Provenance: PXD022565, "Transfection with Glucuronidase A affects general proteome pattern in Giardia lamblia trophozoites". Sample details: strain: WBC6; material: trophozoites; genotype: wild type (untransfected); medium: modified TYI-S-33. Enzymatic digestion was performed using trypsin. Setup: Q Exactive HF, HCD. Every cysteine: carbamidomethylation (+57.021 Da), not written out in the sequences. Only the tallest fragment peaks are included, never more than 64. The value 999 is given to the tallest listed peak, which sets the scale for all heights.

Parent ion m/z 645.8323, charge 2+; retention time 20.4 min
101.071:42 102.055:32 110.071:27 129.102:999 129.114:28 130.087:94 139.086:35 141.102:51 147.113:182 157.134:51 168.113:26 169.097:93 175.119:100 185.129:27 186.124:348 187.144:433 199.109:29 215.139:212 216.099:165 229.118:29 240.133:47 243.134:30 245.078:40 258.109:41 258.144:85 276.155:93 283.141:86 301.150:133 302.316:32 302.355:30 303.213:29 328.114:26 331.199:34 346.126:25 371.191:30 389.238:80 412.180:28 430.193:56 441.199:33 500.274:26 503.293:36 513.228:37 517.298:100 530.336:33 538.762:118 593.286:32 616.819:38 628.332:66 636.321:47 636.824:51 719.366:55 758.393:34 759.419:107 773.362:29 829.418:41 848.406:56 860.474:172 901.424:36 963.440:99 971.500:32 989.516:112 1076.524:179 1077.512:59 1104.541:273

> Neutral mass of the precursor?
The expression (m/z − 1.00728) × 2 evaluates to 1289.650 Da.

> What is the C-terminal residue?
R, arginine.

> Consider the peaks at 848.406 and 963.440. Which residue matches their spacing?
Gap 115.034: aspartate (D), residue mass 115.027.

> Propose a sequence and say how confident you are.
TILDETDAEKR (strong, 95%)

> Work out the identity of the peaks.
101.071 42 none
102.055 32 imm(E)
110.071 27 none
129.102 999 none
129.114 28 imm(R)
130.087 94 none
139.086 35 none
141.102 51 none
147.113 182 none
157.134 51 none
168.113 26 none
169.097 93 none
175.119 100 y1
185.129 27 none
186.124 348 none
187.144 433 a2
199.109 29 none
215.139 212 b2
216.099 165 none
229.118 29 none
240.133 47 none
243.134 30 none
245.078 40 none
258.109 41 none
258.144 85 none
276.155 93 none
283.141 86 none
301.150 133 y5-NH3++
302.316 32 none
302.355 30 none
303.213 29 y2
328.114 26 int. DET-H2O
331.199 34 none
346.126 25 int. DET
371.191 30 none
389.238 80 none
412.180 28 none
430.193 56 none
441.199 33 none
500.274 26 none
503.293 36 y4
513.228 37 none
517.298 100 none
530.336 33 none
538.762 118 y9++
593.286 32 none
616.819 38 none
628.332 66 none
636.321 47 none
636.824 51 parent-H2O++
719.366 55 y6
758.393 34 none
759.419 107 none
773.362 29 none
829.418 41 none
848.406 56 y7
860.474 172 none
901.424 36 none
963.440 99 y8
971.500 32 none
989.516 112 none
1076.524 179 y9
1077.512 59 none
1104.541 273 none
Further peaks fit a co-eluting peptide: GKDETIEQLEK (2+), giving y1 147.11, b2 186.12, y2 276.16, y3 389.24, b4 430.19, y4 517.30, y6 759.42, b7 773.36, y7 860.47, b8 901.42, y8 989.52, y9 1104.54